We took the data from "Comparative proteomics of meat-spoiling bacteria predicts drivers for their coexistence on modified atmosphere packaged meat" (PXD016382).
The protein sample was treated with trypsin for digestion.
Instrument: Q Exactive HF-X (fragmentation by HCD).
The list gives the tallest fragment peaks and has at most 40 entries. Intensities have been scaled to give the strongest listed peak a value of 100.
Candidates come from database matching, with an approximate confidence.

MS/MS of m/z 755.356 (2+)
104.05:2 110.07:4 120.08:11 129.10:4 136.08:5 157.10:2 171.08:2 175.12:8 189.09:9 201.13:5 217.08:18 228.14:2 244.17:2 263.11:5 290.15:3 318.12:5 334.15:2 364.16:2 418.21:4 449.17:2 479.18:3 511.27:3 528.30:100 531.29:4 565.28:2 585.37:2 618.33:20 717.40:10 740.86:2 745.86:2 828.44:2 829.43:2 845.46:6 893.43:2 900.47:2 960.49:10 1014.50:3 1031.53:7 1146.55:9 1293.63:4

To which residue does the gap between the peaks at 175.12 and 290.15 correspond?
Peak-to-peak difference 115.03; matches aspartate (D), residue mass 115.03.

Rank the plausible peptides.
SEFDADQVSLQDR
Chance of being right: 99%

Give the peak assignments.
175.12 = y_1, 290.15 = y_2, 418.21 = y_3, 531.29 = y_4, 618.33 = y_5, 717.40 = y_6, 845.46 = y_7, 960.49 = y_8, 1031.53 = y_9, 1146.55 = y_10, 1293.63 = y_11, 217.08 = b_2, 364.16 = b_3, 479.18 = b_4, 828.44 = y_7-NH3, 1014.50 = y_9-NH3, 189.09 = a_2, 201.13 = int(SL), 228.14 = int(QV), 263.11 = int(FD), 334.15 = int(FDA), 449.17 = int(FDAD), 120.08 = imm F

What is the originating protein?
Stress response regulator gls24 homolog (KII88_06070, A0AB35FZJ8, Leuconostoc gelidum), residues 126 to 138 (not unique: other genes encoding it, 2).

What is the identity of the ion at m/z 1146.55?
The peak at m/z 1146.55 belongs to y_10, i.e. the last 10 residues (DADQVSLQDR), charge 1+.

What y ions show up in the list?
y1, y2, y3, y4, y5, y6, y7, y8, y9, y10 and y11.

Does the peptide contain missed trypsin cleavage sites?
Zero.